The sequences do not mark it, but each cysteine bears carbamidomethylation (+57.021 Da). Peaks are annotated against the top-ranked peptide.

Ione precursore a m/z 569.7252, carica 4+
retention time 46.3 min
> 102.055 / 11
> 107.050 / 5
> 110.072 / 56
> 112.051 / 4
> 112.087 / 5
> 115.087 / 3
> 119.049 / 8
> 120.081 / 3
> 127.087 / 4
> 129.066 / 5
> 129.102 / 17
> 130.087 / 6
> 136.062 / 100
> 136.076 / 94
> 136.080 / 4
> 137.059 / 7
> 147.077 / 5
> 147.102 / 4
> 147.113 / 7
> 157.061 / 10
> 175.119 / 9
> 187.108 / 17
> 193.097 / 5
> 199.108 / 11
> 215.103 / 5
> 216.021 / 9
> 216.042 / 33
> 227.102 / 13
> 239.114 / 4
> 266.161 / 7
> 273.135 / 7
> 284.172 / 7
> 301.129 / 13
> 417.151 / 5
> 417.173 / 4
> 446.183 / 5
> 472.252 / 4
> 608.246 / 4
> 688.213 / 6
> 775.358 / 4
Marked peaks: {"102.055": "imm E", "110.072": "imm H", "129.102": "y1-H2O", "130.087": "y1-NH3", "136.076": "imm Y", "147.113": "y1", "216.042": "imm Y(ph)", "266.161": "y2-H2O", "273.135": "a2", "284.172": "y2", "301.129": "b2", "446.183": "b3-H2O", "472.252": "y4", "608.246": "b5", "775.358": "y7"}
Best hit: HYYSGYSSSPEY[Phospho]SSESTHK (30%) or HYYSGYSSS[Phospho]PEYSSESTHK (25%) or HYYSGY[Phospho]SSSPEYSSESTHK (15%) or HYYSGYSS[Phospho]SPEYSSESTHK (5%)
Measured neutral mass: 2274.872 Da

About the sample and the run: Sampled organism(s): Mus musculus. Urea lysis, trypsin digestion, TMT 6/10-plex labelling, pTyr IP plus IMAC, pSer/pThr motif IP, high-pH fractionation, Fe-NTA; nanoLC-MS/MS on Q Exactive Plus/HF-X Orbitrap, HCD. Conditions of this sample: method: TMT labelled, phosphopeptide enrichment, LC-MS/MS; extract: phosphotyrosine enrichment. For digestion, trypsin was used. The peptide ions were fragmented by HCD.